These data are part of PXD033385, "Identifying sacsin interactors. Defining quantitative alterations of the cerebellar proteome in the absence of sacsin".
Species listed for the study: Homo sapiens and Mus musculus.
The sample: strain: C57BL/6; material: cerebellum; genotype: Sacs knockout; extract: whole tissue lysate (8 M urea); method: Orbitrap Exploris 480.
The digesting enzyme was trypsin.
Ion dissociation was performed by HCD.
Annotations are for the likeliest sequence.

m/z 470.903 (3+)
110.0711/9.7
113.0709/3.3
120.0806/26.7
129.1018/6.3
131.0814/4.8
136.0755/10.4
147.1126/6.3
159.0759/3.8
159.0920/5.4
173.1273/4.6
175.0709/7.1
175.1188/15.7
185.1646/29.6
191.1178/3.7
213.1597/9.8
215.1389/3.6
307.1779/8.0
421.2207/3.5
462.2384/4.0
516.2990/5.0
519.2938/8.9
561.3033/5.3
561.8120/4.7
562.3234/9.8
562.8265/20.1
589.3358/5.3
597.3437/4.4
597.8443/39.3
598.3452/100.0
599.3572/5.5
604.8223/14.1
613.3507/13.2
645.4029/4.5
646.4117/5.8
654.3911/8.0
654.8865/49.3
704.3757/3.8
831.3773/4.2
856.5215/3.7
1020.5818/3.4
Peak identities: 120.08 = immonium F, 175.07 = a2, 175.12 = y1, 519.29 = y5, 561.30 = y10^2+, 604.82 = y11^2+
Peptide call: DSSADRFLSSLGR
Estimated confidence: 0.90
Alternatives: n/a
Chemical formula: C58H95N19O22
Matched intensity: 16%
Backbone bonds with an ion: 4 of 12
Protein match: Phospholipid-transporting ATPase ABCA1 (Abca1, P41233)
Precursor neutral mass: 1409.687 Da
Residues whose order the peaks leave open: D1-S2, A4-L8, S9-G12